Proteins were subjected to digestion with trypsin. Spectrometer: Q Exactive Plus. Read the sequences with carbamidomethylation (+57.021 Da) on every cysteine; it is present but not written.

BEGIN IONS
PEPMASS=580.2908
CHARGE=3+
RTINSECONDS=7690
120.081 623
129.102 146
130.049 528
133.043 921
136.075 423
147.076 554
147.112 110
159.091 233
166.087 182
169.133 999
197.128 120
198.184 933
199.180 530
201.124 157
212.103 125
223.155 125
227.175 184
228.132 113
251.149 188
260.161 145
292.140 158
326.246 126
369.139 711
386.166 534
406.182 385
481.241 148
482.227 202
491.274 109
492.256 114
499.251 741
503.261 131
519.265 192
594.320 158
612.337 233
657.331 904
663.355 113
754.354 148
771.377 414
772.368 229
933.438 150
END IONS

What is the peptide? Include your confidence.
* QEQLICPVNPGHLSF [confident, 99%]

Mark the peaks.
120.081 [Imm-F]; 133.043 [Imm-C(cam)]; 166.087 [y1+]; 169.133 [int PV-CO]; 197.128 [int PV]; 199.180 [int LI-CO]; 201.124 [int LS]; 212.103 [int NP]; 223.155 [int HL-CO]; 227.175 [int LI]; 251.149 [int HL]; 292.140 [int PGH]; 369.139 [b3-NH3+]; 386.166 [b3+]; 406.182 [int NPGH]; 481.241 [b4-H2O+]; 482.227 [b4-NH3+]; 492.256 [int PGHLS]; 499.251 [b4+]; 503.261 [y4+]; 594.320 [b5-H2O+]; 612.337 [b5+]; 657.331 [y6+]; 754.354 [b6-H2O+]; 771.377 [y7+]; 772.368 [b6+]

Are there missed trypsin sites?
No.

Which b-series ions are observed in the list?
b3, b4, b5 and b6.

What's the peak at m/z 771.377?
m/z 771.377 is labelled y7+, which refers to the last 7 residues (NPGHLSF), charge 1+.

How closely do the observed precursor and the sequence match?
Theory gives m/z 580.2909; the error is then -0.2 ppm.